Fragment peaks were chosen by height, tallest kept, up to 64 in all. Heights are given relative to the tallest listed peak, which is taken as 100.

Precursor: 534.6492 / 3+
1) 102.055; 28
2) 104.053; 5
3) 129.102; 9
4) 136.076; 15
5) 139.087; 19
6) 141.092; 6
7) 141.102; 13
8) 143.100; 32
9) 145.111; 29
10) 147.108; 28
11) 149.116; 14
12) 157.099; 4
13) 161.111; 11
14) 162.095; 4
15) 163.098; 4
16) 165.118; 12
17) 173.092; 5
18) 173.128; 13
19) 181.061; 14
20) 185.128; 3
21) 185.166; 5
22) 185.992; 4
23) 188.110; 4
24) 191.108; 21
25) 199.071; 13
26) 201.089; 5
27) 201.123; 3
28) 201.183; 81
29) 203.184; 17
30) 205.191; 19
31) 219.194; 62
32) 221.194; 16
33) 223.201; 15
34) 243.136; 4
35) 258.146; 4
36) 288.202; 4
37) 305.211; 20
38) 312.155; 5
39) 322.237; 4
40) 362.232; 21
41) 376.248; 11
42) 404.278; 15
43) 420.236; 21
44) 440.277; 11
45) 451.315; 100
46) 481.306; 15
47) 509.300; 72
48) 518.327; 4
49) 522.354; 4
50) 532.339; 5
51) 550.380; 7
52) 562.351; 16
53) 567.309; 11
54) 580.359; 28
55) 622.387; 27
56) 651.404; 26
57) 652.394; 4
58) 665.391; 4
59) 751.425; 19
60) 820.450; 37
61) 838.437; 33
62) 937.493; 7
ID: [+304.2054]-GFIESLAEK[+304.2054] (prob. 99%)
Calculated monoisotopic mass: 1600.9286 Da
Mass error: -1.8 ppm
Matched intensity: 36%
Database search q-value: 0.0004
Order not shown by the fragments: S5-A7
What each peak is: 451.315 is y1 +K[+304.2054], 580.359 is y2 +E, 362.232 is b1 +[+304.2054]-G, 509.300 is b2 +F, 622.387 is b3 +I, 751.425 is b4 +E, 562.351 is y2-H2O, 820.450 is b5-H2O, 481.306 is a2, 102.055 is immonium E, 305.211 is cleaved tag

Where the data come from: The analysed material came from Acanthochromis polyacanthus. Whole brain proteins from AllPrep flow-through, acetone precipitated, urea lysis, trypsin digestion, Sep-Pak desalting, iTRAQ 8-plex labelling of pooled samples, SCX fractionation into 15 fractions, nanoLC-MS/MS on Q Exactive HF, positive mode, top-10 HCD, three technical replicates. Digestion enzyme: trypsin. The spectra were recorded on Q Exactive HF.